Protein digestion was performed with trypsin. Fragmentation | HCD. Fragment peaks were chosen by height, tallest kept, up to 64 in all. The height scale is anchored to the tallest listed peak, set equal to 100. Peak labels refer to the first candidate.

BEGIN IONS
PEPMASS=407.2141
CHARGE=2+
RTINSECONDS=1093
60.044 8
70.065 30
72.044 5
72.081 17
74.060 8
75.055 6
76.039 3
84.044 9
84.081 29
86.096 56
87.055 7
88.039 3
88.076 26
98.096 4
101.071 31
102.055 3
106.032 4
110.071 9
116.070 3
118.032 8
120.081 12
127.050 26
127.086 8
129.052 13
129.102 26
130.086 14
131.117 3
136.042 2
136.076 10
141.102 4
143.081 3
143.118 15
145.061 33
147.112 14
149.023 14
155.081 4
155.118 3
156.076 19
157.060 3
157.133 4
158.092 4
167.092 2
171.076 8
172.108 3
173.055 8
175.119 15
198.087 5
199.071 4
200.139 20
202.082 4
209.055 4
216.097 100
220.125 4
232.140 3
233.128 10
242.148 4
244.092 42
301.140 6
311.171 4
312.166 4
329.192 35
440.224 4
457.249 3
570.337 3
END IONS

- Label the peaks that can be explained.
  y1 +R 175.119, y2 +G 232.140, y3 +P 329.192, y4 +Q 457.249, y5 +L 570.337, b1 +[Carbamidomethyl]-D 173.055, b2 +A 244.092, y1-NH3 158.092, y3-NH3 312.166, y4-NH3 440.224, a1 145.061, a2 216.097, int(PG-CO) 127.086, int(PG) 155.081, int(LQ) 242.148, immonium P 70.065, immonium Q-NH3 84.044, immonium L/I 86.096, immonium D 88.039, immonium Q 101.071

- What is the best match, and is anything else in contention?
  [Carbamidomethyl]-DALQPGR (85%); else other (15%)

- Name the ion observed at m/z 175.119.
  mz=175.119; ion=y1; description=the last residue (R), charge 1+